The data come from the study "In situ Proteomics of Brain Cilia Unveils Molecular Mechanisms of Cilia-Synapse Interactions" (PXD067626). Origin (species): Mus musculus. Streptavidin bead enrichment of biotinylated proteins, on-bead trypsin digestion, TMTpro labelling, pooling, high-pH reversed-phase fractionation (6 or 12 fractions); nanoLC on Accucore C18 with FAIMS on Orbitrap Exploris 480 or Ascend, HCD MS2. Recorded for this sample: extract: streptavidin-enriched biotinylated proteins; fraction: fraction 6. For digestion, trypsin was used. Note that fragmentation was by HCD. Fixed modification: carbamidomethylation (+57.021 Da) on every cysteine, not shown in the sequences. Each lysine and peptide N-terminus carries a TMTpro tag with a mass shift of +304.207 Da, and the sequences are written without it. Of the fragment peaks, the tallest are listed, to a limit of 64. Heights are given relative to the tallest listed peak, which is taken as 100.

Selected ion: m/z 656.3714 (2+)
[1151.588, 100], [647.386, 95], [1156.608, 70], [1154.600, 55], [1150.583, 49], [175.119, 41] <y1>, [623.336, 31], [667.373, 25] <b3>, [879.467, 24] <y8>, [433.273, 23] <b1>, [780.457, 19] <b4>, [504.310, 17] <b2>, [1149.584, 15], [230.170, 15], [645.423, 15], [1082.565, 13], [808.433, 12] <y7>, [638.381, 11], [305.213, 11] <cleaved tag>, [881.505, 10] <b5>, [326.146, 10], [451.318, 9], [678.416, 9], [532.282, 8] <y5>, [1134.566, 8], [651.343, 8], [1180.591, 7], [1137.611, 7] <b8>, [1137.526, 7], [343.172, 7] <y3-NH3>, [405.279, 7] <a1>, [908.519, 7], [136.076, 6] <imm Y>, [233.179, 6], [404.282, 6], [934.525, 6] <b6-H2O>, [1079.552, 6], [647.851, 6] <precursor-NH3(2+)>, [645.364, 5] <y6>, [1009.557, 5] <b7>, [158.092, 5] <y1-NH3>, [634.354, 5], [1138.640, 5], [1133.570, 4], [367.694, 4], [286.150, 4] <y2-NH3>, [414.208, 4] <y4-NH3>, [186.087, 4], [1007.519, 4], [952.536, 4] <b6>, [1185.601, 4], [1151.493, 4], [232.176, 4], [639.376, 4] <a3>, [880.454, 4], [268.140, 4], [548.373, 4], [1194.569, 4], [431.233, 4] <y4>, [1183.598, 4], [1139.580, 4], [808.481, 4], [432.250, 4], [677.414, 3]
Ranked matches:
1. QAYLTAGQR | 99%
Formula: C51[13C]7H95N15[15N]2O17
Mass error: +1.1 ppm
Backbone bonds with an ion: 8 of 8
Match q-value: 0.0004
Neutral mass: 1310.728 Da
Specificity: one end was not made by the enzyme
Residues the ladder does not order: none